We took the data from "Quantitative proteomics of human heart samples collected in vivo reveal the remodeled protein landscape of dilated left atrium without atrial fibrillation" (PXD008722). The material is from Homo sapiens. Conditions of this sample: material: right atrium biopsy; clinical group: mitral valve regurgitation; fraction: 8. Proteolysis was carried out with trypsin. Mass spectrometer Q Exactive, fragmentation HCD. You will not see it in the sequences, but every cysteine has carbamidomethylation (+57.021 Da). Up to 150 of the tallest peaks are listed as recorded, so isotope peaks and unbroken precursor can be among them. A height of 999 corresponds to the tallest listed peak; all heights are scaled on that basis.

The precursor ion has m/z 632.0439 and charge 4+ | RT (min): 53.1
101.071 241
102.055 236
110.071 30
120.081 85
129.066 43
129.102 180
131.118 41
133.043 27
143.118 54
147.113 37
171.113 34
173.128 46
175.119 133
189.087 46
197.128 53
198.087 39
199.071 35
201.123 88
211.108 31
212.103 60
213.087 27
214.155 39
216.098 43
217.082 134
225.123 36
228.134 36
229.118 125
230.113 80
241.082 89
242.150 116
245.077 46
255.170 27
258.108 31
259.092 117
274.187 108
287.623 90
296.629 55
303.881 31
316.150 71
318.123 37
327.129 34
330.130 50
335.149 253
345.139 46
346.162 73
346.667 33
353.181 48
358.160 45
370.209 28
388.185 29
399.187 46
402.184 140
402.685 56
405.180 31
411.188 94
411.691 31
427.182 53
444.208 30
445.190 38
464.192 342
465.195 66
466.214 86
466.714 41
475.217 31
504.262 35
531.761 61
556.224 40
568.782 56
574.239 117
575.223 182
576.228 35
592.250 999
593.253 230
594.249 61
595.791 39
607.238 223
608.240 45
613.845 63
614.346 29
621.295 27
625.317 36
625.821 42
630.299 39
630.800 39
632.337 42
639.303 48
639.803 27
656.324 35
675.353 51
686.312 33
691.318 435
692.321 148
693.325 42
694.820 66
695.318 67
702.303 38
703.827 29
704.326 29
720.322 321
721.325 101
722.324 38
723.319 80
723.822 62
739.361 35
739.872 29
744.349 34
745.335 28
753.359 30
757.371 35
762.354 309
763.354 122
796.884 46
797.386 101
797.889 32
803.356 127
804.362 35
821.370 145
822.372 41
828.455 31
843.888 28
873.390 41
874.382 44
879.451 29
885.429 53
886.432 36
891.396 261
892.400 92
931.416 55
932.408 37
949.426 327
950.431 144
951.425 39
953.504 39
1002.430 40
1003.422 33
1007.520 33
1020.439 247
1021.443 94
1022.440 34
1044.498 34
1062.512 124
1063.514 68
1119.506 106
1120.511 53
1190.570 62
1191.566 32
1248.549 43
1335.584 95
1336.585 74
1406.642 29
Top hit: KM[Oxidation]ESDLTQLQSEVEEAVQECR
ID confidence: very strong, 99%
Molecular formula: C101H169N29O42S2 | Calculated mass: 2524.1421 Da | Cleavages seen: 17 of 20 | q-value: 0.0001 | Source protein: Myosin-6 (MYH6, P13533) | Residues: 1731-1751 | Measured neutral mass: 2524.146 Da
Matched peaks:
- imm(Q), 101.071
- imm(E), 102.055
- imm(C(cam)), 133.043
- internal-AV-CO, 143.118
- internal-AV, 171.113
- y1, 175.119
- internal-ES-CO, 189.087
- internal-QS-H2O, 198.087
- internal-ES-H2O, 199.071
- internal-DL-CO, 201.123
- internal-TQ-H2O, 212.103
- internal-QL-CO, 214.155
- internal-QS, 216.098
- internal-ES, 217.082
- internal-VQ, 228.134
- internal-DL, 229.118
- internal-TQ, 230.113
- internal-EE-H2O, 241.082
- internal-QL, 242.150
- internal-QE, 258.108
- internal-EE, 259.092
- y4-H2O++, 287.623
- y4++, 296.629
- internal-SDL, 316.150
- y2-NH3, 318.123
- internal-QSE-H2O, 327.129
- internal-EEA, 330.130
- y2, 335.149
- internal-QSE, 345.139
- y5++, 346.162
- y5++ 13C, 346.667
- internal-EVE, 358.160
- internal-QLQ, 370.209
- b7-H2O++, 402.184
- b7-H2O++ 13C, 402.685
- b3, 405.180
- b7++, 411.188
- b7++ 13C, 411.691
- internal-QSEV, 444.208
- internal-ESDL, 445.190
- y3, 464.192
- y3 13C, 465.195
- b8-H2O++, 466.214
- b8-H2O++ 13C, 466.714
- b8++, 475.217
- b9++, 531.761
- y4-H2O, 574.239
- y4-NH3, 575.223
- y4-NH3 13C, 576.228
- y4, 592.250
- y4 13C, 593.253
- b10++, 595.791
- b5, 607.238
- b5 13C, 608.240
- b11-H2O++, 630.299
- b11-H2O++ 13C, 630.800
- b11++, 639.303
- b11++ 13C, 639.803
- b6-CH4SO, 656.324
- y5, 691.318
- y5 13C, 692.321
- y5 13C2, 693.325
- b12-H2O++, 694.820
- b12-NH3++, 695.318
- b12++, 703.827
- b12++ 13C, 704.326
- b6, 720.322
- b6 13C, 721.325
- b6 13C2, 722.324
- y12-H2O++, 723.319
- y12-H2O++ 13C, 723.822
- y6-H2O, 744.349
- y6-NH3, 745.335
- b13++, 753.359
- b7-CH4SO, 757.371
- y6, 762.354
- y6 13C, 763.354
- b7-H2O, 803.356
- b7-H2O 13C, 804.362
- b7, 821.370
- b7 13C, 822.372
- y14-H2O++, 843.888
- y7-H2O, 873.390
- b8-CH4SO, 885.429
- b8-CH4SO 13C, 886.432
- y7, 891.396
- y7 13C, 892.400
- b8-H2O, 931.416
- b8, 949.426
- b8 13C, 950.431
- y8-H2O, 1002.430
- y8, 1020.439
- y8 13C, 1021.443
- y8 13C2, 1022.440
- b9-H2O, 1044.498
- b9, 1062.512
- b9 13C, 1063.514
- y9, 1119.506
- y9 13C, 1120.511
- b10, 1190.570
- b10 13C, 1191.566
- y10, 1248.549
- y11, 1335.584
- y11 13C, 1336.585
- b12, 1406.642